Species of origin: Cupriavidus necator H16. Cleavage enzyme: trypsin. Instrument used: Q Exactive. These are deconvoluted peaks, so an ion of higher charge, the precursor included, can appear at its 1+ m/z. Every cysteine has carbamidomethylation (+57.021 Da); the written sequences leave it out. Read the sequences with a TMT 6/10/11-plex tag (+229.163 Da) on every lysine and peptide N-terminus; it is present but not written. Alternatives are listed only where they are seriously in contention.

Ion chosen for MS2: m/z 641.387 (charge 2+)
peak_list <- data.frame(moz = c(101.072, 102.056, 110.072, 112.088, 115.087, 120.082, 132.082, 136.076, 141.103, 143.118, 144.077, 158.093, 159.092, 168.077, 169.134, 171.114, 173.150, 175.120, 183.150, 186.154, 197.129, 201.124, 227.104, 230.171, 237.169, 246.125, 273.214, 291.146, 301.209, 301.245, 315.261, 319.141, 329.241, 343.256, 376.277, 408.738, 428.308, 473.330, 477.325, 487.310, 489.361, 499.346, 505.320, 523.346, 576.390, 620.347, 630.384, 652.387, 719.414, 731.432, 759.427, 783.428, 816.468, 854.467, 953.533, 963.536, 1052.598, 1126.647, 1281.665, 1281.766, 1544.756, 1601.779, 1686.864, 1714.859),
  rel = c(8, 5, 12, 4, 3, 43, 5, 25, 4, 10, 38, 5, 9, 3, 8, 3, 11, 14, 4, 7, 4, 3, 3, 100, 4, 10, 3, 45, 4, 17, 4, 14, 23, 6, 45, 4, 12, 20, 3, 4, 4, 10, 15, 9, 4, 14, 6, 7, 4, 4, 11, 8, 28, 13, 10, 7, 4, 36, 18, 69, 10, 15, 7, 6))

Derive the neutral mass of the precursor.
Mass (neutral) 1280.759 Da, computed as (m/z − 1.00728) × 2.

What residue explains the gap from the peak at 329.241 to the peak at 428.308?
With a residue mass of 99.068, valine (V) matches the gap of 99.067.

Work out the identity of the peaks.
immonium E = 102.056; immonium F = 120.082; whole tag = 230.171; a1 = 301.245; b1 = 329.241; y1 = 376.277; b2 = 428.308; b3 = 499.346; y2 = 523.346; b4 = 630.384; y3 = 652.387; a5 = 731.432; b5 = 759.427; y4 = 783.428; y5 = 854.467; y6 = 953.533; prec = 1281.766

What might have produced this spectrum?
VVAMEFK
Reliability: 99%

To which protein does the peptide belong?
Dihydrolipoyl dehydrogenase (odhL, P52992), residues 434 to 440.

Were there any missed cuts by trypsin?
No.

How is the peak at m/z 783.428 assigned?
The identity of the m/z 783.428 peak is y4: the last 4 residues (MEFK), charge 1+.